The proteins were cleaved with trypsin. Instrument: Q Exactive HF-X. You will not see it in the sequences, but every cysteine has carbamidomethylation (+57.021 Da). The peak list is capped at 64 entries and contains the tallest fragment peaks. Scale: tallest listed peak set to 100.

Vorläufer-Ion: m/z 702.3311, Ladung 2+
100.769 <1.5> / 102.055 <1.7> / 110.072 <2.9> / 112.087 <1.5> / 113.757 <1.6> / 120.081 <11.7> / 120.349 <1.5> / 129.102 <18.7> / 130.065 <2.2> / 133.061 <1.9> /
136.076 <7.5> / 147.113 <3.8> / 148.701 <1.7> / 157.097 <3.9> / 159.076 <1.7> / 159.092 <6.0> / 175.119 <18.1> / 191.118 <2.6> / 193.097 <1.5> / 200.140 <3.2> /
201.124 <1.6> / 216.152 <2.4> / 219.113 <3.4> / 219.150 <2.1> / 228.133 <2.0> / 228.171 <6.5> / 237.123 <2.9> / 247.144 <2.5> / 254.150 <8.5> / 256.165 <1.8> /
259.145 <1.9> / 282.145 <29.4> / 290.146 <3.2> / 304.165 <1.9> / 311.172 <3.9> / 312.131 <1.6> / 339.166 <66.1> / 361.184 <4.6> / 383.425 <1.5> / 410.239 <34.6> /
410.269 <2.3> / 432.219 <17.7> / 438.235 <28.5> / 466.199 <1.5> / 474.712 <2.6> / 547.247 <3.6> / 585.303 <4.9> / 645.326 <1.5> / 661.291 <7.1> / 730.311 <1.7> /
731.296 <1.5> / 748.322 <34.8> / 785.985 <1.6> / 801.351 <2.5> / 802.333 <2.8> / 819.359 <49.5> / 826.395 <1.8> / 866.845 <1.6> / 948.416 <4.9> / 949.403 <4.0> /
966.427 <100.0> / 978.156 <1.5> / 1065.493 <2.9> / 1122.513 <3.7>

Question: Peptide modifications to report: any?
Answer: Yes, list cyclisation to pyroglutamate on the N-terminus.

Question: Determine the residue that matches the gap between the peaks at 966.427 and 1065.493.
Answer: Gap: 99.066 | Match: valine (V) | Residue mass: 99.068

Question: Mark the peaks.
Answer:
| m/z | ion |
|---|---|
| 175.12 | y1 +R |
| 290.15 | y2 +D |
| 361.18 | y3 +A |
| 432.22 | y4 +A |
| 547.25 | y5 +D |
| 661.29 | y6 +N |
| 748.32 | y7 +S |
| 819.36 | y8 +A |
| 966.43 | y9 +F |
| 1065.49 | y10 +V |
| 1122.51 | y11 +G |
| 282.15 | b3 +(pyro)-QAV |
| 339.17 | b4 +G |
| 438.24 | b5 +V |
| 585.30 | b6 +F |
| 730.31 | y7-H2O |
| 731.30 | y7-NH3 |
| 801.35 | y8-H2O |
| 802.33 | y8-NH3 |
| 948.42 | y9-H2O |
| 949.40 | y9-NH3 |
| 474.71 | y9-H2O^2+ |
| 254.15 | a3 |
| 311.17 | a4 |
| 410.24 | a5 |
| 129.10 | int(VG-CO) |
| 157.10 | int(VG) |
| 159.08 | int(AS) |
| 191.12 | int(FA-CO) |
| 219.11 | int(FA) |
| 219.15 | int(VF-CO) |
| 228.13 | int(AVG) |
| 247.14 | int(VF) |
| 256.17 | int(VGV) |
| 304.17 | int(GVF) |
| 112.09 | Imm-R-NH3 |
| 120.08 | Imm-F |

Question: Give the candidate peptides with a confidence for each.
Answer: (pyro)-QAVGVFASNDAADR [secure, 99%]

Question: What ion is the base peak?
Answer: Ion: y9. m/z: 966.427. Corresponds to the last 9 residues (FASNDAADR), charge 1+.

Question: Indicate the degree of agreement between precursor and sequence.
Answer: Computed m/z 702.3311, giving 0.0 ppm error.